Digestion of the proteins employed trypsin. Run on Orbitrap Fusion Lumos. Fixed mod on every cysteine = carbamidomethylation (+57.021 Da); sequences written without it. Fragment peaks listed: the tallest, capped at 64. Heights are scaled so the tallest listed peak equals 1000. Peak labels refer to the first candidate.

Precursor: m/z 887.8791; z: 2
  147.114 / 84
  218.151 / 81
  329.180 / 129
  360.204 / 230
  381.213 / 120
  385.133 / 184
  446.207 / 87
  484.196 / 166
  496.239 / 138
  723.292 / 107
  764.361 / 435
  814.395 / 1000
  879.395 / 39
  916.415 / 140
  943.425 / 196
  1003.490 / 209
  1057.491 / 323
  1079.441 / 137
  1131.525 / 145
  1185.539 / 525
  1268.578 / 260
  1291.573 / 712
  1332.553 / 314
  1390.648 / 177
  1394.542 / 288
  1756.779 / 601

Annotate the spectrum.
147.114 -> y1 +K, 218.151 -> y2 +A, 381.213 -> y3 +Y, 496.239 -> y4 +D, 1003.490 -> y9, 1131.525 -> y10 +Q, 1291.573 -> y11 +C, 1390.648 -> y12 +V, 764.361 -> y13++ +H, 385.133 -> b3 +CSH, 484.196 -> b4 +V, 1394.542 -> b12

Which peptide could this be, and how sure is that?
CSHVCQSGYTVDYAK
Assignment confidence: 99%

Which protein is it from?
Cathepsin B, isoform A (CtsB, Q9VY87), residues 213 to 227.

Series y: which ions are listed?
y1, y2, y3, y4, y9, y10, y11, y12 and y13.